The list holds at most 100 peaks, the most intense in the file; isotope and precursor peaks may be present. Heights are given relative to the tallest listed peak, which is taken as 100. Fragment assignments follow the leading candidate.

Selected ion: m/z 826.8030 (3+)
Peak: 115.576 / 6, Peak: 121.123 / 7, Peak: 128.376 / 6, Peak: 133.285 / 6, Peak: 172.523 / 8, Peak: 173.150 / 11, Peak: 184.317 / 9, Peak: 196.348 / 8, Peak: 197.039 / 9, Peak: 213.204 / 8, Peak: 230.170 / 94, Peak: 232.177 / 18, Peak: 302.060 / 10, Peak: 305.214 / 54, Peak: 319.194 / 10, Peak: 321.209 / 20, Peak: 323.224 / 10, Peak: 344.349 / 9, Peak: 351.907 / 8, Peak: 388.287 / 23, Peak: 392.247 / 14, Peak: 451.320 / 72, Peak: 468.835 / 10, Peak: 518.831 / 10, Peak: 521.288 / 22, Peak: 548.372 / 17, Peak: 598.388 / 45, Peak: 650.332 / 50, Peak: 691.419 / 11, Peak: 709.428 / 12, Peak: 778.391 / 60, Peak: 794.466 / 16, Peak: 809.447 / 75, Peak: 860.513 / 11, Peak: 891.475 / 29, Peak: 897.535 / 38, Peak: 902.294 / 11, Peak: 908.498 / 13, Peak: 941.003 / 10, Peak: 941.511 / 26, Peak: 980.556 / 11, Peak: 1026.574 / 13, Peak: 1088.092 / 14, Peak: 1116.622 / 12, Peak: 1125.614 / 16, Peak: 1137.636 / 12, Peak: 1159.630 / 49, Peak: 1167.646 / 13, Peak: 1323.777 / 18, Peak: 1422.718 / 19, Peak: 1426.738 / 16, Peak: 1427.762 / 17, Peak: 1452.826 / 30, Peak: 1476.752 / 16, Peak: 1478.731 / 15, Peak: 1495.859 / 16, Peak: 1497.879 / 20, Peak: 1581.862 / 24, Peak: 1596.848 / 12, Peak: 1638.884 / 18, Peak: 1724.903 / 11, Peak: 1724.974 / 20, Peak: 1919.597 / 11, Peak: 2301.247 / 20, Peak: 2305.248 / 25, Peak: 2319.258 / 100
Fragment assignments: 451.320 y1 | 598.388 y2 | 897.535 y5 | 1026.574 y6 | 794.466 y8++ | 392.247 b1 | 521.288 b2 | 650.332 b3 | 778.391 b4 | 891.475 b5 | 1323.777 b6 | 1452.826 b7 | 1581.862 b8 | 1638.884 b9 | 941.003 b11++ | 305.214 intact tag
Ranking:
1. (tmtpro)-SEEQLK(tmtpro)EEGIEFK(tmtpro) (confidence 99%)
Calculated mass: 2477.3835 Da
Error: +1.5 ppm
Explained intensity: 36%
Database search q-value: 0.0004
Protein match: Dihydrolipoyl dehydrogenase, mitochondrial (Dld, O08749)
Neutral mass: 2477.387 Da
Stretches of unproven order: I10-E11

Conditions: Species: Mus musculus. Recorded for this sample: strain: C57BL/6J; genotype: wild type; mixed in run: ages 6, 15, 24 and 30 months. Digestion of the proteins employed trypsin. Acquisition instrument: Orbitrap Fusion Lumos.